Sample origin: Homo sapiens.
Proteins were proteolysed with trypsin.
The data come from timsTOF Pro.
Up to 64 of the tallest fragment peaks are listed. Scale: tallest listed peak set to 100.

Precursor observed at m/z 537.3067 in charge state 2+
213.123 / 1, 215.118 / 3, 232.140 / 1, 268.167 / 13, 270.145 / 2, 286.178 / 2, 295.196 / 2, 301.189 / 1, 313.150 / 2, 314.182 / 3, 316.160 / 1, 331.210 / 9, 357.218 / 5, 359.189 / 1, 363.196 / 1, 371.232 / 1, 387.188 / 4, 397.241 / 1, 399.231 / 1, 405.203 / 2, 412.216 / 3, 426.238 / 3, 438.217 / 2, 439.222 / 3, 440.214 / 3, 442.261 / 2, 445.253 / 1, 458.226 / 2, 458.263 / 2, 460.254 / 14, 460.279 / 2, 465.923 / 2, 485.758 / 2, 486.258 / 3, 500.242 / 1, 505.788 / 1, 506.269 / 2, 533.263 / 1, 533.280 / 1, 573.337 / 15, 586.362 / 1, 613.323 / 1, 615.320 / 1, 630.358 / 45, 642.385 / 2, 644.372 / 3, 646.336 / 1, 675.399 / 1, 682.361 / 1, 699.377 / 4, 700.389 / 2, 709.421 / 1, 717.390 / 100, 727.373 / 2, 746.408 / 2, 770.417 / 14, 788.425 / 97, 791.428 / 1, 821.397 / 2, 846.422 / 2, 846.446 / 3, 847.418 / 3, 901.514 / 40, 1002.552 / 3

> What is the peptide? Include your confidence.
#1 ATLASGLEVGR, probability 99%

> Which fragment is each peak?
717.390  y7
788.425  y8
630.358  y6
901.514  y9
573.337  y5
460.254  y4
770.417  y8-H2O
268.167  b3-H2O
331.210  y3
357.218  b4
699.377  y7-H2O
387.188  internal SGLE
1002.552  y10
426.238  b5-H2O
215.118  y2-NH3
314.182  y3-NH3
286.178  b3
442.261  y9-H2O++
232.140  y2
613.323  y6-NH3